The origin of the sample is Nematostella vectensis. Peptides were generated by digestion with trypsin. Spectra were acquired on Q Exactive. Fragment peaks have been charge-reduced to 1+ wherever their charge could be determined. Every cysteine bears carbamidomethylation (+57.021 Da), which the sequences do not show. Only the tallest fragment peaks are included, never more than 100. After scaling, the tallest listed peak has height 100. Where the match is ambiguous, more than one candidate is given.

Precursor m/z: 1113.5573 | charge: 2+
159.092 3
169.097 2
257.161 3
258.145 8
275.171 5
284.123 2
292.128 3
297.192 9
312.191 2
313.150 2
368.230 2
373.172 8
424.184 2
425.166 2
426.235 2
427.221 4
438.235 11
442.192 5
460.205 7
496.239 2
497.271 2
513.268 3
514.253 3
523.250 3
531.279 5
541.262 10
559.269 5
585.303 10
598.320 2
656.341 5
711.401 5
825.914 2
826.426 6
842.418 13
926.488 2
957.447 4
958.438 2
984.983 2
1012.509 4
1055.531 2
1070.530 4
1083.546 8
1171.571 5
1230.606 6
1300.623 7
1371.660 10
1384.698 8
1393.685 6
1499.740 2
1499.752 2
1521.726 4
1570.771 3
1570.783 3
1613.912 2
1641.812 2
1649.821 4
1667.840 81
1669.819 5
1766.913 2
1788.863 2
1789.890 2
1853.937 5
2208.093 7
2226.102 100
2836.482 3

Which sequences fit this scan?
SGLDSVPAKAETIDWAFYQK
P(correct): 0.99

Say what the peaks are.
W immonium = 159.092, internal PA = 169.097, y2-18 = 257.161, b3 = 258.145, y2 = 275.171, internal YQ = 292.128, internal PAK = 297.192, internal PAKA = 368.230, b4 = 373.172, y3 = 438.235, b5-18 = 442.192, b5 = 460.205, internal PAKAE = 497.271, a6 = 531.279, b6-18 = 541.262, b6 = 559.269, y4 = 585.303, internal PAKAET = 598.320, y5 = 656.341, y14-17^2 = 825.914, y6 = 842.418, b10 = 926.488, y7 = 957.447, y17^2 = 984.983, b11 = 1055.531, y8 = 1070.530, y9 = 1171.571, y10 = 1300.623, y11 = 1371.660, b14 = 1384.698, y12 = 1499.752, b15 = 1570.771, y13 = 1570.783, b16 = 1641.812, y14-18 = 1649.821, y14 = 1667.840, y15 = 1766.913, b17 = 1788.863, y16 = 1853.937, precursor = 2226.102

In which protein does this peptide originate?
ATP synthase subunit d, mitochondrial (NEMVEDRAFT_v1g191692, A7SNG9), residues 40 to 59.

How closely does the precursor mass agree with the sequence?
Using the theoretical m/z of 1113.5575, one obtains an error of -0.2 ppm.

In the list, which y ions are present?
y2, y3, y4, y5, y6, y7, y8, y9, y10, y11, y12, y13, y14, y15, y16 and y17.

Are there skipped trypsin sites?
1, namely after K9.